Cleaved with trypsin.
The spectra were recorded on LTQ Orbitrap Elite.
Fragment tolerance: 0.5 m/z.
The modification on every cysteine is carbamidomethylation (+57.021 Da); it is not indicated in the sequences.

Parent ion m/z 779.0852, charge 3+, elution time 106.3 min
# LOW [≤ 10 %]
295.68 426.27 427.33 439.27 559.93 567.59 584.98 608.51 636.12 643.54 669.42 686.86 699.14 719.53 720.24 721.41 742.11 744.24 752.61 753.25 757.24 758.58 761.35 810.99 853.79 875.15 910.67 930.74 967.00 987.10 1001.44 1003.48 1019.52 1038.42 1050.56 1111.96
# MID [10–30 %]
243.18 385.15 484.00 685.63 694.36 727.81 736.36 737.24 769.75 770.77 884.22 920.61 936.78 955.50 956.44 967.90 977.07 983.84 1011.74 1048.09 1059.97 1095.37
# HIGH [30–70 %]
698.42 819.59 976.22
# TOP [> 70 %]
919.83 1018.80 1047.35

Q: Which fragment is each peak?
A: 919.83 [y17^2+] | 1047.35 [y20^2+] | 976.22 [y18^2+] | 698.42 [b7] | 819.59 [y15^2+] | 884.22 [y16^2+] | 955.50 [b18^2+] | 1095.37 [b21^2+] | 1059.97 [b20^2+] | 1011.74 [y19^2+] | 484.00 [y9^2+] | 243.18 [b2] | 385.15 [b4 or y11^3+] | 685.63 [b13^2+] | 910.67 [y17-H2O^2+] | 669.42 [y6] | 426.27 [y4] | 1111.96 [y21^2+] | 742.11 [b14^2+] | 1050.56 [b20-H2O^2+] | 875.15 [y16-H2O^2+] | 719.53 [y13^2+]

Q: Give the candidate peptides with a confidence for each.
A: LEAAIAEAEERGELALKDAHAK (0.99)

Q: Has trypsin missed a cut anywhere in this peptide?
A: 2 skipped, after R11 and K17.